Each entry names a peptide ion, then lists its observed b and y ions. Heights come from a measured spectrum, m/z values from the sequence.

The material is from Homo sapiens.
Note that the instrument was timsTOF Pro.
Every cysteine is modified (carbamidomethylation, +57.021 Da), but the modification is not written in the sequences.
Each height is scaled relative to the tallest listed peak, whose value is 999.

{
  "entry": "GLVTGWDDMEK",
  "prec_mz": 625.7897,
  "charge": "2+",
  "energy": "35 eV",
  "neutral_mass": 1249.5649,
  "MZ": [407.196,428.250,522.223,637.250,823.329],
  "ab": [394,460,648,351,999],
  "ion": ["y3","b5","y4","y5","y6"]
}

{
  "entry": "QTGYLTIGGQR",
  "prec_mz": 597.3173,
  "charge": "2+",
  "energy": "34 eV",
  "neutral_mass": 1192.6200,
  "MZ": [287.135,417.220,530.305,631.352,744.436,907.500,964.521,1065.569],
  "ab": [455,800,549,341,199,483,999,289],
  "ion": ["b3","y4","y5","y6","y7","y8","y9","y10"]
}

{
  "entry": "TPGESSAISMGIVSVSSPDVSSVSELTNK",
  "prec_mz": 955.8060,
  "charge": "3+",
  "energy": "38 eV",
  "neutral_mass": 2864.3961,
  "MZ": [362.203,638.325,691.362,1018.451,1131.535,1275.643],
  "ab": [999,889,779,806,495,348],
  "ion": ["y3","y12^2","y6","b11","b12","y12"]
}

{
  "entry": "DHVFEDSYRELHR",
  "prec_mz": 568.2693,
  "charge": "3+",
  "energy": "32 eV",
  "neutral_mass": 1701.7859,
  "MZ": [253.093,352.162,480.754,676.323,725.857],
  "ab": [999,549,741,682,949],
  "ion": ["b2","b3","y7^2","y10^2","y11^2"]
}

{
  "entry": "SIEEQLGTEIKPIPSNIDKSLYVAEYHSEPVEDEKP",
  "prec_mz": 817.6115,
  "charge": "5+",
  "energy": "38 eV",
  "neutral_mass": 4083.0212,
  "MZ": [373.208,459.209,583.770,587.267,700.351,716.346,757.373,813.399,996.465,1529.675],
  "ab": [834,999,599,565,625,391,547,556,460,261],
  "ion": ["y3","b4","y10^2","b5","b6","y6","b7","y7","y17^2","y13"]
}

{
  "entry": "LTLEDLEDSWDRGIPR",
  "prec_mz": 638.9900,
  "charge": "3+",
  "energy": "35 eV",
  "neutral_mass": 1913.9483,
  "MZ": [272.172,299.693,328.223,442.277,450.246,457.266,493.762,551.275,572.293,598.378,615.797,672.339,685.377,729.852,794.374,850.916,901.439,929.446,986.517,1101.544,1317.584],
  "ab": [356,604,287,256,239,287,999,374,187,287,404,460,395,839,621,791,426,439,113,348,109],
  "ion": ["y2","y5^2","b3","y4","y7^2","b4","y8^2","y9^2","b5","y5","y10^2","y11^2","b6","y12^2","y13^2","y14^2","y15^2","b8","y8","y9","b11"]
}

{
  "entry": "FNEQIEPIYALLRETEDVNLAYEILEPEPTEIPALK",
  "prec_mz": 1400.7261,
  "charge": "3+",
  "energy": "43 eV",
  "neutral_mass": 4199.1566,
  "MZ": [428.287,632.304,761.346,771.461,868.514,1081.044,1094.609,1127.596,1138.066,1223.652,1230.126,1242.641,1311.658,1336.736,1553.785],
  "ab": [500,386,175,350,517,622,999,324,307,202,885,421,473,561,464],
  "ion": ["y4","b5","b6","y7","y8","b18^2","y10","y20^2","b19^2","y11","b21^2","y22^2","b22^2","y12","b26^2"]
}